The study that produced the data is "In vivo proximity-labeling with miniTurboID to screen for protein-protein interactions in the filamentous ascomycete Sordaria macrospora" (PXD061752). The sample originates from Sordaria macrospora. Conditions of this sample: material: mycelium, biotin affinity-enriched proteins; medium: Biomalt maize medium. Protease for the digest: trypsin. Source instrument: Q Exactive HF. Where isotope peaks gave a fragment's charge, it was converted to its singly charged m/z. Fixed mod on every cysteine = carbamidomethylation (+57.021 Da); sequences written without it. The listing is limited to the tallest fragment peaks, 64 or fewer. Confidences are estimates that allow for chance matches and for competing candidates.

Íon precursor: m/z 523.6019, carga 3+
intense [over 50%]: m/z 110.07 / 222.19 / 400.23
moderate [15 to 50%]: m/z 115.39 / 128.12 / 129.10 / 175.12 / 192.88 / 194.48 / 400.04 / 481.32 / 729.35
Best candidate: KKDEPLEAEEPQR
Certainty: fairly confident
Chemical formula: C66H109N19O25
Monoisotopic mass: 1567.7842 Da
Error: -0.2 ppm
Backbone bonds with an ion: 4 of 12
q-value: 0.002
Protein: Exocyst complex component Sec3 PIP2-binding N-terminal domain-containing protein (SMACR_00690, A0A8S8ZXZ4)
Location: 611-623
Organism: Sordaria macrospora
Measured neutral mass: 1567.784 Da
Residues whose order the peaks leave open: D3-E7, A8-E10, P11-Q12
Labelled peaks:
175.12,y1 +R
400.23,y3 +PQ
729.35,y6 +AEE
129.10,b2++ +KK